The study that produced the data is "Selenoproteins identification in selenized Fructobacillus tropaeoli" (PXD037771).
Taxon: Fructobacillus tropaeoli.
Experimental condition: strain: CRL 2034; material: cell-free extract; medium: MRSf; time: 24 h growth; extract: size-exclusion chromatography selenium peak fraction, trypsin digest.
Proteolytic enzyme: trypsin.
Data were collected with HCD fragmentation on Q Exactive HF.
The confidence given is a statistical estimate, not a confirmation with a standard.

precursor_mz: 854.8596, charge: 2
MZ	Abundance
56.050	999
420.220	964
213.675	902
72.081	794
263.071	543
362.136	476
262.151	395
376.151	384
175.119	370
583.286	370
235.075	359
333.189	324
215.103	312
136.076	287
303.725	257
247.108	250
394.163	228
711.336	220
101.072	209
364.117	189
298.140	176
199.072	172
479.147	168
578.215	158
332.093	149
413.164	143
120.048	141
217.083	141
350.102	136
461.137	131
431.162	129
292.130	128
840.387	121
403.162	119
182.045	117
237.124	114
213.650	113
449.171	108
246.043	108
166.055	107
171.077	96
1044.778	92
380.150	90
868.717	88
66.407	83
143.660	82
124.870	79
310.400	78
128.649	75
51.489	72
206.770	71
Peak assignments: {"imm V": 72.081, "imm Q": 101.072, "imm Y": 136.076, "y1": 175.119, "int(SE-H2O)": 199.072, "b2": 215.103, "int(SE)": 217.083, "int(M(+15.99)S)": 235.075, "y2": 262.151, "int(DM(+15.99))": 263.071, "int(YQ)": 292.130, "b3-CH4SO": 298.140, "int(DM(+15.99)S-H2O)": 332.093, "y3": 333.189, "int(DM(+15.99)S)": 350.102, "b3": 362.136, "int(M(+15.99)SE)": 364.117, "y4": 420.220, "b4-H2O": 431.162, "b4": 449.171, "int(DM(+15.99)SE)": 479.147, "b5": 578.215, "y5": 583.286, "y6": 711.336, "y7": 840.387}
Suggested sequence: VDM(+15.99)SEYQEQYSASR
P(correct): 99%
Next best: n/a
PTMs: oxidation on M3 | Share of listed intensity explained: 60% | Bond coverage: 11 of 13 | Measured neutral mass: 1707.705 Da